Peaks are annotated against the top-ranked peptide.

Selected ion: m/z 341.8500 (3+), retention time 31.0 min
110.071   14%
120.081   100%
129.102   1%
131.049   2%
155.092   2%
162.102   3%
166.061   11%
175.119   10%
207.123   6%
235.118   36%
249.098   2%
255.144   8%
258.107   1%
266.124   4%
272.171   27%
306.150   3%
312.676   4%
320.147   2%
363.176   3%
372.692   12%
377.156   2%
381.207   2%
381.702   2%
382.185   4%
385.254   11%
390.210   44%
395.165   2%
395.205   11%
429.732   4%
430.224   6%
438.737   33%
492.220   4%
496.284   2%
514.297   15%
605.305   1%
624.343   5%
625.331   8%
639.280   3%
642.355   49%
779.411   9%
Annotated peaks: {"175.119": "y1 +R", "272.171": "y2 +P", "385.254": "y3 +L", "514.297": "y4 +E", "642.355": "y5 +Q", "779.411": "y6 +H", "390.210": "y6²⁺", "438.737": "y7²⁺ +P", "382.185": "b3 +FPH", "320.147": "b5²⁺ +QE", "255.144": "y2-NH3", "496.284": "y4-H2O", "624.343": "y5-H2O", "625.331": "y5-NH3", "312.676": "y5-H2O²⁺", "381.207": "y6-H2O²⁺", "429.732": "y7-H2O²⁺", "430.224": "y7-NH3²⁺", "207.123": "int(PH-CO)", "235.118": "int(PH)", "258.107": "int(QE)", "266.124": "int(HQ)", "363.176": "int(PHQ)", "377.156": "int(HQE-H2O)", "395.165": "int(HQE)", "492.220": "int(PHQE)", "605.305": "int(PHQEL)", "110.071": "immonium H", "120.081": "immonium F"}
Peptide call: FPHQELPR
Match probability: 99%
Modified residues: none
Elemental formula: C47H70N14O12
Precursor mass error: -1.6 ppm
Cleavages seen: 7 of 7
From protein: Lck-interacting transmembrane adapter 1 (LIME1, Q9H400)
Taxon: Homo sapiens
Neutral mass: 1022.528 Da

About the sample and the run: organism=Homo sapiens. These are HCD spectra.